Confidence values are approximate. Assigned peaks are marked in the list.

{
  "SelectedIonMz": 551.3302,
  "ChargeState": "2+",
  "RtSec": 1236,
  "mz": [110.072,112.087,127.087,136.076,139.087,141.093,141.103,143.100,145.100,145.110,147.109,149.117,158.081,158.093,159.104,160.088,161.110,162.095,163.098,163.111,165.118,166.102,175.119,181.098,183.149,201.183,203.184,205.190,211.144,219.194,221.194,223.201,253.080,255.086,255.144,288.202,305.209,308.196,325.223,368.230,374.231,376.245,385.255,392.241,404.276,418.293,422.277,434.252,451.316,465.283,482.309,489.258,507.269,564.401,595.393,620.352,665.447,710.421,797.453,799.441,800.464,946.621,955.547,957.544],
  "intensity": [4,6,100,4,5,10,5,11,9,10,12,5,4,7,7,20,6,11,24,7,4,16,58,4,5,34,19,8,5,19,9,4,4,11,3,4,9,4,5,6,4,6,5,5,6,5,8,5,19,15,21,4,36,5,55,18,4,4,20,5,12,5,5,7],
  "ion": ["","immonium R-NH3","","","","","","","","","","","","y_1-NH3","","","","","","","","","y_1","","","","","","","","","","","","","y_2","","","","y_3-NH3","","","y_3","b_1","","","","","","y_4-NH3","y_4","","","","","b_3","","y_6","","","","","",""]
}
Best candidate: [+304.2054]-SVEPPLR
Match probability: 99%
Not ruled out: none
Molecular formula: C42[13C]7H84N13[15N]O14
Error: -3.5 ppm
Bonds covered: 5 of 6
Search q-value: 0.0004
Protein match: Uncharacterized protein (MAE_04710, B0JNC9)
Measured neutral mass: 1100.646 Da

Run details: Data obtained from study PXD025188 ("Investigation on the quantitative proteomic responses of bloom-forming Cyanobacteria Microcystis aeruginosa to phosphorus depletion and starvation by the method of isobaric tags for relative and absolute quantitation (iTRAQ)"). The sample comes from Microcystis aeruginosa. Sample details: strain: FACHB-905; material: cells; medium: BG-11 with varied phosphorus; time: 7 days; mixed conditions: phosphorus 5.4 mg/L (2 replicates), 0.054 mg/L (3 replicates), 0 mg/L (3 replicates); fraction: SCX fraction 5. The peptides come from proteins digested with trypsin. Fragment spectra were generated by HCD and measured on Q Exactive HF.